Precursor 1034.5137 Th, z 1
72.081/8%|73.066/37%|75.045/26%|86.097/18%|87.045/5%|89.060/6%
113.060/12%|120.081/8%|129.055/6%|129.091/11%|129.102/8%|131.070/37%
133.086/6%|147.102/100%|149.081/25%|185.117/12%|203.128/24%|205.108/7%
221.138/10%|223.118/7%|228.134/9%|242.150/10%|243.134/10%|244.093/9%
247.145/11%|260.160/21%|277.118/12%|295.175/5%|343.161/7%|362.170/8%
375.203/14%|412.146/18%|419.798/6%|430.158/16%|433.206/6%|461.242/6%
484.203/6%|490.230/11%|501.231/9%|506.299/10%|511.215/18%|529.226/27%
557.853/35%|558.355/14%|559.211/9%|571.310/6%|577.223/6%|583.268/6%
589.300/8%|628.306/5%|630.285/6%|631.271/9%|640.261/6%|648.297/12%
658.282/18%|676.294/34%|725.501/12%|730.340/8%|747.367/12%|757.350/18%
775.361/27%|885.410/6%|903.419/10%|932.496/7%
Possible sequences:
  GEGADVFVQI [99%]
Formula: C46H71N11O16
Precursor mass error: -1.5 ppm
Matched intensity: 39%
Protein match: Transmembrane and coiled-coil domain-containing protein 4 (TMCO4, Q5TGY1)
Protein positions: 93-102
Precursor neutral mass: 1033.506 Da
Assignments:
- y2 +QI, 260.160
- y4 +FV, 506.299
- b3 +GEG, 244.093
- b5 +AD, 430.158
- b6 +V, 529.226
- b7 +F, 676.294
- b8 +V, 775.361
- b9 +Q, 903.419
- y2-H2O, 242.150
- b5-H2O, 412.146
- b6-H2O, 511.215
- b7-H2O, 658.282
- b8-H2O, 757.350
- b9-H2O, 885.410
- a6, 501.231
- a7, 648.297
- a8, 747.367
- int(GADV), 343.161
- int(DVF), 362.170
- int(FVQ), 375.203
- int(ADVF), 433.206
- int(DVFV), 461.242
- V immonium, 72.081
- L/I immonium, 86.097
- F immonium, 120.081

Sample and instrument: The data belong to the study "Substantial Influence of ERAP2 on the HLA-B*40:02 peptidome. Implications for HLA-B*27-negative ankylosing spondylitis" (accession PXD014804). Taxonomy: Homo sapiens. The samples were not digested with a protease. Peptides were fragmented with HCD and the spectra were recorded on Q Exactive.